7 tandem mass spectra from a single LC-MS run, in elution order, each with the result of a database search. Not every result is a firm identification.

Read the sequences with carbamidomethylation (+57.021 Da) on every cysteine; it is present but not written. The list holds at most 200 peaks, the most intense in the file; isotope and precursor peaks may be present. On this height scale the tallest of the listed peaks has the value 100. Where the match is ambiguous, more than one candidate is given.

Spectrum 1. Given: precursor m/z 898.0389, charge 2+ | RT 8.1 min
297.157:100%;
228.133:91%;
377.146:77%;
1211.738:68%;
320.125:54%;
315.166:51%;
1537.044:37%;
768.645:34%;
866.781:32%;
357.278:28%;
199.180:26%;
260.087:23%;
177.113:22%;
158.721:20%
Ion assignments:
- 1211.74: y12
- 228.13: b2
- 315.17: b3
- 297.16: b3-H2O
Peptide call: NLSVGLGLNVEGLLGVLK
How sure: low, 60%
Runners-up: another sequence or form (low, 40%)

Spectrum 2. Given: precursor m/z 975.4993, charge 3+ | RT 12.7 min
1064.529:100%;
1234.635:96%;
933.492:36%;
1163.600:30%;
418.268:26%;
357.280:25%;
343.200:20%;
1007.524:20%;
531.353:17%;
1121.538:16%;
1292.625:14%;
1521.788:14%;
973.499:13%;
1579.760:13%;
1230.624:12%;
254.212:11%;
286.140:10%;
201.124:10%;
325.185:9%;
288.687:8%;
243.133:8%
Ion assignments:
- 418.27: y4
- 531.35: y5
- 933.49: y9
- 1064.53: y10
- 1163.60: y11
- 1292.63: y12
- 1121.54: b10
- 1234.64: b11
- 201.12: y2-NH3
- 243.13: internal IE
- 286.14: internal IGD
Peptide call: KLDTLSYNDALIGDIEVMDDTAISLAK
How sure: fairly high, 90%
Theoretical neutral mass: 2923.4736 Da
Bond coverage: 8 of 26
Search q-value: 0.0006
Order taken from the database: K1-A10, I12-I15, D19-A22, S24-K27

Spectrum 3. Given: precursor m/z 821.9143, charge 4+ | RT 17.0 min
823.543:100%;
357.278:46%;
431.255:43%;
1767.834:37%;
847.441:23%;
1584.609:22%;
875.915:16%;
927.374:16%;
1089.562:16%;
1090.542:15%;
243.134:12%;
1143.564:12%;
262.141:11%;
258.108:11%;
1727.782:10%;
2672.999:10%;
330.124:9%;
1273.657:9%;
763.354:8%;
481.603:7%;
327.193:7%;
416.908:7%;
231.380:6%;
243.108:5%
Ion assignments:
- 262.14: y2
- 847.44: y8
- 1089.56: y10
- 1273.66: y12
- 243.13: b2
- 1767.83: b16
- 1143.56: y11-NH3
- 875.92: b16-NH3²⁺
Peptide call: IETQTESNAHTLIEEAMLLANQSSANLLDK
How sure: low, 60%
Runners-up: another sequence or form (low, 40%)

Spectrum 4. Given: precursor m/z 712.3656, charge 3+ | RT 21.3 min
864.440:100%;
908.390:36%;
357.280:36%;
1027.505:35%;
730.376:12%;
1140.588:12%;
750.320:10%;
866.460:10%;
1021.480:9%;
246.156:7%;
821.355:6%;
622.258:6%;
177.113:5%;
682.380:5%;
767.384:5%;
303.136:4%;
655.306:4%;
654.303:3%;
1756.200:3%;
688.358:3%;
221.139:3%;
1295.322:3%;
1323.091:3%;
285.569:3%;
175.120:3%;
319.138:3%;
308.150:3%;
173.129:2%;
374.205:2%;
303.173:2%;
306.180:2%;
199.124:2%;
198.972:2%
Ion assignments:
- 175.12: y1
- 246.16: y2
- 622.26: y5
- 750.32: y6
- 821.36: y7
- 908.39: y8
- 1021.48: y9
- 730.38: b6
Peptide call: NPYELLVATILSAQCTDAR
How sure: low, 45%
Runners-up: NPYELLVATLLSAQCTDAR (low, 45%)
These differ only by I and L, which have the same mass.
Likely also present: QNVVLGALSIIYPLYMGGAR/3 at m/z 712.40, with y6 654.30, y7 767.38, y8 864.44, y9 1027.51, y10 1140.59

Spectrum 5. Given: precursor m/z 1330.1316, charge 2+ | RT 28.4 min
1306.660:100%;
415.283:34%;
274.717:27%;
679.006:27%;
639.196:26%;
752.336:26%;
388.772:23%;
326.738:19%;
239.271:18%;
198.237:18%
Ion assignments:
- 1306.66: y11
- 752.34: b6
Peptide call: ITNEM(ox)FIQMTQPIFDSLMNVDR
How sure: low, 40%
Runners-up: ITNEMFIQM(ox)TQPIFDSLMNVDR (very low, 20%); another sequence or form (low, 40%)
The doubt is over which residue is modified.

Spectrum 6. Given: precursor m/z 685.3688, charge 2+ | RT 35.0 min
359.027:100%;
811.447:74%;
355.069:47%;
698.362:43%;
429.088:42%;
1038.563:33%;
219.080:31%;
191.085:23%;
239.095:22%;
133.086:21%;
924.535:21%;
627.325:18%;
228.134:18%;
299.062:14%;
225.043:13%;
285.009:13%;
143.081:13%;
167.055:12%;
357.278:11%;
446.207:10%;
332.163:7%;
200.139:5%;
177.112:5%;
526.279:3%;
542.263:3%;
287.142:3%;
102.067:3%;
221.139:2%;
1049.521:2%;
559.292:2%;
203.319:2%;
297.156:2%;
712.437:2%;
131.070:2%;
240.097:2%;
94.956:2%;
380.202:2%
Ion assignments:
- 526.28: y4
- 627.33: y5
- 698.36: y6
- 811.45: y7
- 924.54: y8
- 219.08: b2
- 332.16: b3
- 446.21: b4
- 559.29: b5
- 542.26: b5-NH3
- 191.09: a2
- 200.14: internal IN-CO
- 228.13: internal IN
Peptide call: SMINILATFFGR
How sure: high, 99%
Theoretical neutral mass: 1368.7224 Da
Bond coverage: 7 of 11
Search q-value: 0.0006
Order taken from the database: S1-M2, F9-R12

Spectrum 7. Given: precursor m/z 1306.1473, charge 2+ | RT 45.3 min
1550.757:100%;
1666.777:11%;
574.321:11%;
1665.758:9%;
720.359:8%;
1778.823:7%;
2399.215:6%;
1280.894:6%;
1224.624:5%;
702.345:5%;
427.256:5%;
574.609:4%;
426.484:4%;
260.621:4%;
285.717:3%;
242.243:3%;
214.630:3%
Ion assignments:
- 574.32: y5
- 1550.76: y14
- 1665.76: y15
- 720.36: b7
- 702.35: b7-H2O
Peptide call: LSSGIDFIIDPGFSSSEWVLENAK
How sure: low, 60%
Runners-up: another sequence or form (low, 40%)

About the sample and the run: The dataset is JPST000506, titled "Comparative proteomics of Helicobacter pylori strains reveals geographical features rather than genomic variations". Cleaved with trypsin.